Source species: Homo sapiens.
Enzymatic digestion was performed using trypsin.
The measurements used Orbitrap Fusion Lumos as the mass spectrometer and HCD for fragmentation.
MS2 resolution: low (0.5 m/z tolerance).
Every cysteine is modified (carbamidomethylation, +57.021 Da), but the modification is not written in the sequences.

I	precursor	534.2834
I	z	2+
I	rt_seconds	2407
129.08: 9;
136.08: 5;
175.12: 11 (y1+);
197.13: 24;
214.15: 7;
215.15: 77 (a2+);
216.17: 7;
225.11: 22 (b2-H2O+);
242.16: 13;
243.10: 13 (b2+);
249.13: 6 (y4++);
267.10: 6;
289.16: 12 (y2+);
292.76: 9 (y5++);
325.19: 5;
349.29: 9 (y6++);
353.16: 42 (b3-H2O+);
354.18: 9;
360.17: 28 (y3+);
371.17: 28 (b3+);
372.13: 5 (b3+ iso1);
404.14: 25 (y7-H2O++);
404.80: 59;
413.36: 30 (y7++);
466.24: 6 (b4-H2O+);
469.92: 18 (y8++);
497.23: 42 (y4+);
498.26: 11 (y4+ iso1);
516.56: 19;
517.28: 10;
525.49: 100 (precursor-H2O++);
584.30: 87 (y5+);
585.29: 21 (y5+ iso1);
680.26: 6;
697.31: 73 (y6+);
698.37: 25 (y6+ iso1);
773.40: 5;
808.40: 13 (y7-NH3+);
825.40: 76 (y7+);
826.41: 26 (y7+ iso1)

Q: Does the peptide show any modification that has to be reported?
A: No, there is none to report.

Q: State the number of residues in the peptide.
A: A total of 9 residues.

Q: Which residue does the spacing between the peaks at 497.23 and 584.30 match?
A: Delta = 87.07; match: serine (S) (residue mass 87.03).

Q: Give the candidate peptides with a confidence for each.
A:
1. EIQLSHANR, confident

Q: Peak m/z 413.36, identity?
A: Ion y7++ is the peak at m/z 413.36: the last 7 residues (QLSHANR), charge 2+.

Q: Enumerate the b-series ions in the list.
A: b2 and b3.

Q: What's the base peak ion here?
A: You are looking at precursor-H2O++ at m/z 525.49, which corresponds to the whole peptide after loss of water.

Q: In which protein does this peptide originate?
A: Myosin-3 (MYH3, P11055), residues 1627 to 1635 (not unique: other genes encoding it, 2).